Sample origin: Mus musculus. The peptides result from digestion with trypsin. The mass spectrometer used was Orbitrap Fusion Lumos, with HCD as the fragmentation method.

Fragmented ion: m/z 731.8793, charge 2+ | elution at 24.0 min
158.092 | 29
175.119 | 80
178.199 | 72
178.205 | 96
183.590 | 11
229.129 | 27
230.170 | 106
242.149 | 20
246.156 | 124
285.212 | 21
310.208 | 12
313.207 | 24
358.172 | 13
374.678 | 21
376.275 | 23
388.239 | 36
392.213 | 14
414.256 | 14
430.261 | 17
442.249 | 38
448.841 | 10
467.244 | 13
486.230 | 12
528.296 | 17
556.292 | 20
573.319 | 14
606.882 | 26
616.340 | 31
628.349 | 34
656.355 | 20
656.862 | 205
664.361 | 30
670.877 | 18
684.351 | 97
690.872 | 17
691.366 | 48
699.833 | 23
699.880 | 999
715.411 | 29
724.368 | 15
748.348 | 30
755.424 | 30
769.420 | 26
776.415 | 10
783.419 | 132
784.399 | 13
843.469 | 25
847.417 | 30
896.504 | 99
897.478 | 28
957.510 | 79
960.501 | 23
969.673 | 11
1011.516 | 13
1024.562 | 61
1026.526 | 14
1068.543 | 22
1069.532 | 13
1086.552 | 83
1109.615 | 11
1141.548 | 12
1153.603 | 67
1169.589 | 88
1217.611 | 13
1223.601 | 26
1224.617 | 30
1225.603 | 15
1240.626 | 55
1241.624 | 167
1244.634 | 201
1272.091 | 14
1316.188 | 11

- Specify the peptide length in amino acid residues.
  10 amino acid residues.

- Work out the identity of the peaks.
  175.119  y1 +R
246.156  y2 +A
616.340  y5 +LQE
715.411  y6 +V
843.469  y7 +Q
957.510  y8 +N
1086.552  y9 +E
748.348  b4
847.417  b5 +V
960.501  b6 +L
1217.611  b8 +QE
158.092  y1-NH3
229.129  y2-NH3
358.172  y3-NH3
486.230  y4-NH3
1068.543  y9-H2O
1069.532  y9-NH3
442.249  b2-CH4SO
556.292  b3-CH4SO
684.351  b4-CH4SO
783.419  b5-CH4SO
896.504  b6-CH4SO
1024.562  b7-CH4SO
1153.603  b8-CH4SO
699.880  prec-CH4SO^2
230.170  cleaved tag

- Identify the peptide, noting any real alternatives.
  1. (tmt)-M(ox)ENQVLQEAR (very high, 99%)

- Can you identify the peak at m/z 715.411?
  The peak at m/z 715.411 comes from y6, that is, the last 6 residues (VLQEAR), charge 1+.

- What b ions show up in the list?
  b4, b5, b6 and b8.

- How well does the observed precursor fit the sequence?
  Using the theoretical m/z of 731.8797, one obtains an error of -0.6 ppm.